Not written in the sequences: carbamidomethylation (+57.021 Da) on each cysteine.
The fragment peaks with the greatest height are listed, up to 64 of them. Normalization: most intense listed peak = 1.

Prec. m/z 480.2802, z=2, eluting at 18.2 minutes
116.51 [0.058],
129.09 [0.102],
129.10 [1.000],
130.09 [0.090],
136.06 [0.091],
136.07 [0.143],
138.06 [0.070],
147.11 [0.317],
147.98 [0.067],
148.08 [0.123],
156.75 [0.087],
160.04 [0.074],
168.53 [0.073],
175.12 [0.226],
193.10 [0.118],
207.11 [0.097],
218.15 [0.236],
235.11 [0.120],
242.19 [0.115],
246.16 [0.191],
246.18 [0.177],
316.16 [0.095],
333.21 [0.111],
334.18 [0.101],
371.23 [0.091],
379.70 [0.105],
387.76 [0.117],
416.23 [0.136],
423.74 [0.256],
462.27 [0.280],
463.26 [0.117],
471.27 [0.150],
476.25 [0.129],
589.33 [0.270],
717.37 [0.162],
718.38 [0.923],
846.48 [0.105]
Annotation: [(175.12, "y1"), (246.16, "y2"), (476.25, "y4"), (589.33, "y5"), (718.38, "y6"), (846.48, "y7"), (423.74, "y7++"), (242.19, "b2"), (371.23, "b3"), (471.27, "prec-H2O++")]
Possible identities:
1) IKEITEAR (confidence 99%)
Modifications: none
Elemental formula: C41H74N12O14
Monoisotopic mass: 958.5447 Da
Explained intensity: 37%
Bond coverage: 6 of 7
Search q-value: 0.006
Observed mass: 958.546 Da

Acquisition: The sample analysed here came from Arabidopsis thaliana. Sample details: treatment: anti-FLAG immunoprecipitation. Proteolytic enzyme: trypsin. Spectra from Orbitrap Fusion Lumos, fragmentation method HCD.